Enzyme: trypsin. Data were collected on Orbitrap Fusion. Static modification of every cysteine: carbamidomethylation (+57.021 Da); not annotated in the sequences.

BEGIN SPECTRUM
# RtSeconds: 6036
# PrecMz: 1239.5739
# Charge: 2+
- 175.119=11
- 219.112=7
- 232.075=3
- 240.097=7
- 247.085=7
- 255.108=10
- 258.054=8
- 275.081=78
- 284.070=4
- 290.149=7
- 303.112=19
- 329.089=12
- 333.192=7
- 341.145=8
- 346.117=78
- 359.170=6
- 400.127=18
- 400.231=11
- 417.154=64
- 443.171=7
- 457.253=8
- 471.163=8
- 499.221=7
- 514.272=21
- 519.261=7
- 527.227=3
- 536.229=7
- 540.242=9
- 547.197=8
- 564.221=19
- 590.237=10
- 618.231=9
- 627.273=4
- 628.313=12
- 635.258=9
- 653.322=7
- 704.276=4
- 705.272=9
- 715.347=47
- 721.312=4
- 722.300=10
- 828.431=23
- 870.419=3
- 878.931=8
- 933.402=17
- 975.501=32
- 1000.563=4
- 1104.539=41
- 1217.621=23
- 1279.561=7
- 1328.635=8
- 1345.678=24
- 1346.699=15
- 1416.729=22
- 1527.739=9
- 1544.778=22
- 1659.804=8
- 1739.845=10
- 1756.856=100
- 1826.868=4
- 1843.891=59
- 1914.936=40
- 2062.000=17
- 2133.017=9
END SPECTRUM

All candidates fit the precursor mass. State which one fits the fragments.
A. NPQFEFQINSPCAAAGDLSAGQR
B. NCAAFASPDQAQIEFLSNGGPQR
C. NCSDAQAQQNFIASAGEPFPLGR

Candidate B: NCAAFASPDQAQIEFLSNGGPQR. In terms of matched b and y ions, the counts are 1 for A, 25 for B and 2 for C.

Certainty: 99%
Annotated peaks:
1756.856	y16
346.117	b3
275.081	b2
417.154	b4
1843.891	y17
715.347	y7
1104.539	y10
1914.936	y18
975.501	y9
1345.678	y12
1217.621	y11
828.431	y8
1416.729	y13
1544.778	y14
514.272	y5
303.112	int(CAA)
564.221	b5
400.127	b4-NH3
2062.000	y19
329.089	b3-NH3
628.313	y6
175.119	y1
400.231	y3
1739.845	y16-NH3
1527.739	y14-NH3
2133.017	y20
635.258	b6
618.231	b6-NH3
705.272	b7-NH3
540.242	int(PDQAQ)
1659.804	y15
547.197	b5-NH3
878.931	y16++
258.054	b2-NH3
457.253	y4
341.145	int(PDQ)
653.322	int(PDQAQI)
290.149	int(AAF)
536.229	a5
219.112	int(AF)
247.085	a2
704.276	b7-H2O
1826.868	y17-NH3
870.419	y16-NH3++
232.075	int(CA)